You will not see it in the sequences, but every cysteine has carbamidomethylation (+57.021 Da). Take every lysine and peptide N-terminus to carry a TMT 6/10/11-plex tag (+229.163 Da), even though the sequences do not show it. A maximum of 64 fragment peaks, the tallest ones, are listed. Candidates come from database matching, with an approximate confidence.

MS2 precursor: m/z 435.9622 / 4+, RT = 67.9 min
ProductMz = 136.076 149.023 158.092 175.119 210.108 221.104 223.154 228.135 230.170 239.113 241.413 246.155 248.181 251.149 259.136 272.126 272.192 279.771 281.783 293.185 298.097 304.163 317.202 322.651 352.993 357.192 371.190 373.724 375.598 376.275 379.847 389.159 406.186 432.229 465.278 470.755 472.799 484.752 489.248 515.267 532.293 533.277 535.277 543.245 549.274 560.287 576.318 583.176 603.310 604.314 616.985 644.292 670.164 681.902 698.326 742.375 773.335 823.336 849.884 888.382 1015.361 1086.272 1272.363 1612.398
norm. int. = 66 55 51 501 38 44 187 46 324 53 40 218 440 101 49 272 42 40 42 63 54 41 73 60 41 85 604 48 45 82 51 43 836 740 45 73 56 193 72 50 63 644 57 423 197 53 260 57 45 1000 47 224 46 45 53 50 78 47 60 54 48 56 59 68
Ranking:
#1 SDTAHLNETHCAR (high, 99%)
Modifications: only the fixed ones
Elemental formula: C67[13C]4H114N23[15N]O25S
Theoretical neutral mass: 1739.8212 Da
Error: -0.9 ppm
Cleavages seen: 11 of 12
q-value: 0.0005
Source protein: Melanophilin (MLPH, Q9BV36)
Location: 54-66
Taxon: Homo sapiens
Precursor neutral mass: 1739.820 Da
Peptide ends: one end was not made by the enzyme
Order not shown by the fragments: L6-N7
Ion assignments: 604.314 = b4 | 406.186 = y3 | 432.229 = b2 | 533.277 = b3 | 371.190 = b5^2 | 175.119 = y1 | 543.245 = y4 | 230.170 = cleaved tag | 272.126 = y4^2 | 576.318 = a4 | 644.292 = y5 | 246.155 = y2 | 549.274 = b8^2 | 484.752 = b7^2 | 223.154 = int. HL-CO | 251.149 = int. HL | 773.335 = y6 | 317.202 = b1 | 322.651 = y5^2 | 298.097 = int. HC | 239.113 = int. TH | 158.092 = y1-NH3 | 379.847 = y9^3 | 515.267 = b3-H2O | 228.135 = int. LN | 221.104 = int. TH-H2O | 389.159 = y3-NH3

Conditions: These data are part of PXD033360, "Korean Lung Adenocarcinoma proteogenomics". Derived from Homo sapiens. The sample: material: lung tissue; clinical group: never-smoker lung adenocarcinoma without EGFR or ALK alteration; extract: tryptic peptides, high-pH reversed-phase fraction, global proteome; fraction: 9. The digestion used trypsin. Measured on Q Exactive (HCD).